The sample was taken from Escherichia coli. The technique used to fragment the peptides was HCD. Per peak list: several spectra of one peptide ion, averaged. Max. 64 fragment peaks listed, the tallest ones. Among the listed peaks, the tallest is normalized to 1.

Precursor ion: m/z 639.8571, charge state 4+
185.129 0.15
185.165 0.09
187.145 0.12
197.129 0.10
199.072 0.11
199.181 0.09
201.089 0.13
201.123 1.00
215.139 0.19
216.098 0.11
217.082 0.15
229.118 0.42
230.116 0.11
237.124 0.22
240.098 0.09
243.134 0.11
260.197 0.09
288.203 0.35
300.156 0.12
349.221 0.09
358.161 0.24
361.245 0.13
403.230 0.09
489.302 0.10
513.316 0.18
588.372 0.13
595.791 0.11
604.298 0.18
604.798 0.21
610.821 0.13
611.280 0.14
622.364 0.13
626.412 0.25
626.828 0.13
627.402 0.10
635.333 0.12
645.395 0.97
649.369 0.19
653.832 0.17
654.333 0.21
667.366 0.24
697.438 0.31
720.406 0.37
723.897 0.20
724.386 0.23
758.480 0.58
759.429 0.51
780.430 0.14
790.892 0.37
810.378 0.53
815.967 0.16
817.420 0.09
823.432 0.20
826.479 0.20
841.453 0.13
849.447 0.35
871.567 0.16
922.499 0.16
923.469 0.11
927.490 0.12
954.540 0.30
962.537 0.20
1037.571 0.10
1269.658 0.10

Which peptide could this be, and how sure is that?
DIANTGLRPVMTLSSEIIGVQTLK [near certain]

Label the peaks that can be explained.
201.123 [a2] | 229.118 [b2] | 260.197 [y2] | 300.156 [b3] | 361.245 [y3] | 489.302 [y4] | 588.372 [y5] | 626.828 [b12-NH3 2+] | 635.333 [b12 2+] | 645.395 [y6] | 758.480 [y7] | 823.432 [b8-H2O] | 841.453 [b8] | 871.567 [y8] | 1037.571 [b10] | 1269.658 [b12]

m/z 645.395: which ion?
m/z 645.395 is identified as y6, representing the last 6 residues (GVQTLK), charge 1+.

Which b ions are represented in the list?
b2, b3, b8, b10 and b12.

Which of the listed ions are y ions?
y2, y3, y4, y5, y6, y7 and y8.